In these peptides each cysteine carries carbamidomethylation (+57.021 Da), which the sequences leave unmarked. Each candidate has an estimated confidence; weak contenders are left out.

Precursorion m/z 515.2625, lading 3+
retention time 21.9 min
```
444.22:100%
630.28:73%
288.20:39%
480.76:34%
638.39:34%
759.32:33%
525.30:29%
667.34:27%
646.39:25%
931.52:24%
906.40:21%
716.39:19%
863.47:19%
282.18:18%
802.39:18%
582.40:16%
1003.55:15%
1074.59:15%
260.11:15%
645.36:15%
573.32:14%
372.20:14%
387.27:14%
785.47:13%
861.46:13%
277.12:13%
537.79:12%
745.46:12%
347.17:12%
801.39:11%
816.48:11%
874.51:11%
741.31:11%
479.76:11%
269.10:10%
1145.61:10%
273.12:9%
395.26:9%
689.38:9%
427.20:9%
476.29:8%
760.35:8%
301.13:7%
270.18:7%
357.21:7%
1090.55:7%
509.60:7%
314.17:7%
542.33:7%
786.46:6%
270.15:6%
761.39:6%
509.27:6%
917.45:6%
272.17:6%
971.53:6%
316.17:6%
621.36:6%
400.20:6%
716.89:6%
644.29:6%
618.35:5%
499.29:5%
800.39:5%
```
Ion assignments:
347.17  y3
444.22  y4
630.28  y6
759.32  y7
906.40  y8
525.30  b5
638.39  b6
971.53  b9
273.12  y2-NH3
427.20  y4-NH3
741.31  y7-H2O
621.36  b6-NH3
282.18  internal PAI
395.26  internal PAIL
542.33  internal PAILF
Ranked matches:
1. DKPAILFEGEPGDR, probability 0.99
Precursor error: -1.4 ppm
Matched intensity: 39%
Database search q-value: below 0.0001
Protein match: Acetyl-coenzyme A synthetase (acsA, Q1D984)
Organism: Myxococcus xanthus
Neutral mass: 1542.766 Da
Order not fixed by the main ion series: D1-I5, G12-R14
Likely interfering peptide: IVGMAAEEYPKLPK, 3+, precursor 515.95. Ions: b3 270.18, y5 582.40, y6 745.46, b8 801.39, y7 874.51, y8 1003.55, y9 1074.59

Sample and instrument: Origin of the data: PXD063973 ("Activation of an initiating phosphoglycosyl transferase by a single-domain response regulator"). The sample material stems from Myxococcus xanthus DK 1622. The study asks how the phosphorylated single-domain response regulator EpsW activates exopolysaccharide biosynthesis in Myxococcus xanthus. It compares whole-cell proteomes of an epsW deletion mutant and wild type, and uses MiniTurbo proximity labelling (mTurbo-EpsW versus an sfGFP-mTurbo control) in wild type, difE and difD difG mutant backgrounds to find EpsW interaction partners. The sample: strain: DK1622 background; material: cells. Protease for the digest: trypsin. Instrument: Orbitrap Exploris 480 (fragmentation by HCD).